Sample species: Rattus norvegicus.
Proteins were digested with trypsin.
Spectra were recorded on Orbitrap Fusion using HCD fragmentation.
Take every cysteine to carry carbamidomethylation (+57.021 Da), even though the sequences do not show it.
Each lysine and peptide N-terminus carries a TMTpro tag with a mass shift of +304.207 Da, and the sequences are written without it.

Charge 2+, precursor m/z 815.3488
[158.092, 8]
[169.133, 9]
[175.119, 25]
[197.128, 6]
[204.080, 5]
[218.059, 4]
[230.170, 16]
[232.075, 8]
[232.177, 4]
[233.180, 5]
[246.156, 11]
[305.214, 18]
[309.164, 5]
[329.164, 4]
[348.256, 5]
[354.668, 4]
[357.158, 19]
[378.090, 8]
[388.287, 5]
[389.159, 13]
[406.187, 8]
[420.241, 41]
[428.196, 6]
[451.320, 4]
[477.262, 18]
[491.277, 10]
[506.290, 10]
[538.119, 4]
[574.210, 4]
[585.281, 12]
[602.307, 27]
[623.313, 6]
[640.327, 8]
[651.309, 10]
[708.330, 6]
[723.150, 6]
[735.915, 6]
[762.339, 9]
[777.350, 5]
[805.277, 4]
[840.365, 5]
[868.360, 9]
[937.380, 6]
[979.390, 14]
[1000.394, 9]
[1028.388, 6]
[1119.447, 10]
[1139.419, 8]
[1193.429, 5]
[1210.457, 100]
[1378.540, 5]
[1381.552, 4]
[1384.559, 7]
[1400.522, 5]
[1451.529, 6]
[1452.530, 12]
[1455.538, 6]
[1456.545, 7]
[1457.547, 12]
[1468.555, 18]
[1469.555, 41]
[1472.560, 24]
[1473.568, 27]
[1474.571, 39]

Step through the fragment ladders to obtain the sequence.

The precursor is at m/z 815.3488, its charge is 2+, and its neutral mass is 1628.683 Da.

With water plus a proton (19.018) as the starting point, the y ladder from the C-terminus reads:
y1 175.119: +156.101 = R
y2 246.156: +71.037 = A
y3 406.187: +160.031 = C(+57.02)
y5 602.307: +196.120 = maybe P + V; order not shown
y6 762.339: +160.032 = C(+57.02)
y8 979.390: +217.051 = maybe C(+57.02) + G; order not shown
y9 1139.419: +160.029 = C(+57.02)
y10 1210.457: +71.038 = A
Intact peptide (MH+) less the final y ion: 419.23 = D with the terminal +304.21

b series, N-terminal residue first, counted from a proton (1.007):
b1 420.241: +419.234 = D with the terminal +304.21
b2 491.277: +71.036 = A
b3 651.309: +160.032 = C(+57.02)
b4 708.330: +57.021 = G
b5 868.360: +160.030 = C(+57.02)
b6 1028.388: +160.028 = C(+57.02)

Sequence with mass gaps: DACGCC<gap 196.120>CAR.

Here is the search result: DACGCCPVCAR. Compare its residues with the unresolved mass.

196.120 = PV (calculated 196.121)
Whole peptide: calculated 1628.685 Da, measured 1628.683.

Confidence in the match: confident, 99%
Interpreted peaks: y10 at 1210.457 | b1 at 420.241 | y5 at 602.307 | y1 at 175.119 | internal CPV at 357.158 | whole tag at 305.214 | y8 at 979.390 | y3-NH3 at 389.159 | y5-NH3 at 585.281 | y2 at 246.156 | b2 at 491.277 | b3 at 651.309 | b5 at 868.360 | y6 at 762.339 | internal PV-CO at 169.133 | a6 at 1000.394 | y3 at 406.187 | y9 at 1139.419 | internal AC at 232.075 | y1-NH3 at 158.092 | internal CGC at 378.090 | b4 at 708.330 | internal PV at 197.128 | b6 at 1028.388 | internal PVCA at 428.196 | a3 at 623.313 | internal AC-CO at 204.080 | y10-NH3 at 1193.429 | a5 at 840.365 | internal CG at 218.059 | internal CGCC at 538.119